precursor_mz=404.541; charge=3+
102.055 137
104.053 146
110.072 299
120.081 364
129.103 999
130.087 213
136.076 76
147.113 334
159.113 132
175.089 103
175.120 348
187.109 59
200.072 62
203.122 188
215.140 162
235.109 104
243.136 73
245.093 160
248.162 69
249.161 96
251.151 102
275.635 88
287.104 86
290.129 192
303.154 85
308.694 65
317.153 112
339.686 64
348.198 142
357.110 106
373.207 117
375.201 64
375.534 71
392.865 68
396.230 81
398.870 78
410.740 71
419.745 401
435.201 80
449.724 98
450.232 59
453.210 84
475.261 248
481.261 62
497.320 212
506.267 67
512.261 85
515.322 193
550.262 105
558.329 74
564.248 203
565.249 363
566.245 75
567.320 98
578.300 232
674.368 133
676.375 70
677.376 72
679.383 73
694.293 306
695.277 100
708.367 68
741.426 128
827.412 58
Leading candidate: SVHEPM[Oxidation]PTGIK
Confidence in the match: probable
Mods: oxidation on M6
Elemental formula: C52H86N14O17S
Intensity explained: 33%
Protein match: ATP synthase subunit alpha (atpA, Q72E02)
Organism: Nitratidesulfovibrio vulgaris
Neutral mass: 1210.601 Da
Residues the ladder does not order: H3-E4, P7-T8, G9-I10
Explained peaks:
- 102.055: immonium E
- 104.053: immonium M
- 110.072: immonium H
- 129.103: y_1-H2O
- 130.087: y_1-NH3
- 147.113: y_1
- 159.113: y_3^2
- 187.109: b_2
- 249.161: y_5-H2O^2
- 275.635: b_5^2
- 375.534: y_10^3
- 398.870: precursor-NH3^3
- 435.201: b_4-H2O
- 453.210: b_4
- 515.322: y_5
- 550.262: b_5

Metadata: Species listed for the study: Nitratidesulfovibrio vulgaris str. Hildenborough and Methanococcus maripaludis S2. Recorded for this sample: material: whole cells; medium: CCMA medium, anaerobic, 37 °C; time: stationary phase. Digest: trypsin. MS instrument: Orbitrap Exploris 480 | fragmentation: HCD.